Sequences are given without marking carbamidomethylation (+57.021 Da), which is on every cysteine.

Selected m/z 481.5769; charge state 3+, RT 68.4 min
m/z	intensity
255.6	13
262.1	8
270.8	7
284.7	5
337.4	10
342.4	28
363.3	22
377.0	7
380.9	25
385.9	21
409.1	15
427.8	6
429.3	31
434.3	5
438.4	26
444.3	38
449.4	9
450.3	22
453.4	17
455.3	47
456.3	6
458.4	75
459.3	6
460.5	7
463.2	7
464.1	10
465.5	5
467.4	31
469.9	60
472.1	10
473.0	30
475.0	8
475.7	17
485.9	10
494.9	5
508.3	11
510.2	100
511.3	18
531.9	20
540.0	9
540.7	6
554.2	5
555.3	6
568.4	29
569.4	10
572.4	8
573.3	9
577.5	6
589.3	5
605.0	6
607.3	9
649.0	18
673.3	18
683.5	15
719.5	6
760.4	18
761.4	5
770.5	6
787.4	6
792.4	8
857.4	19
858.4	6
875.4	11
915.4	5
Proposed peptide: KPSAALDSYFTDK
How sure: 99%
Chemical formula: C65H99N15O22
Monoisotopic mass: 1441.7089 Da
Explained intensity: 63%
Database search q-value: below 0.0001
Stretches of unproven order: K1-A5, D12-K13
Annotated peaks: y2 = 262.1; b6^2 = 284.7; y5^2 = 337.4; b7^2 = 342.4; y3 = 363.3; y6^2 = 380.9; b8^2 = 385.9; y7-H2O^2 = 429.3; y7^2 or b5-NH3 = 438.4; b5 = 455.3; b5 iso1 = 456.3; b9-H2O^2 = 458.4; b9^2 = 467.4; p-H2O^3 = 475.7; y8-H2O^2 = 485.9; y8^2 = 494.9; y4 = 510.2; y4 iso1 = 511.3; b10-H2O^2 = 531.9; b6 = 568.4; b6 iso1 = 569.4; b12^2 or y12-H2O^2 = 649.0; y5 = 673.3; b7 = 683.5; y6 = 760.4; y6 iso1 = 761.4; b8 = 770.5; y7-H2O = 857.4; y7-H2O iso1 = 858.4; y7 = 875.4

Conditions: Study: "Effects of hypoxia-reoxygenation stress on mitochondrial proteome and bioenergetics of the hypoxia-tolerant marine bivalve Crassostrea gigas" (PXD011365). Sampled organism(s): Magallana gigas. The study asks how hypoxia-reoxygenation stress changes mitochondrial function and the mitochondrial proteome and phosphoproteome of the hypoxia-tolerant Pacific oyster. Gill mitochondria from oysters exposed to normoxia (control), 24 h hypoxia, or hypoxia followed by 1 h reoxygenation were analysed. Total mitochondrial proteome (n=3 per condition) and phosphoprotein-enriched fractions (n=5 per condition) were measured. Sample conditions: material: gill mitochondria; extract: phosphoprotein-enriched mitochondrial proteins. Digestion protease: trypsin. Frag. method: CID. Fragment m/z values are accurate only to about 0.5.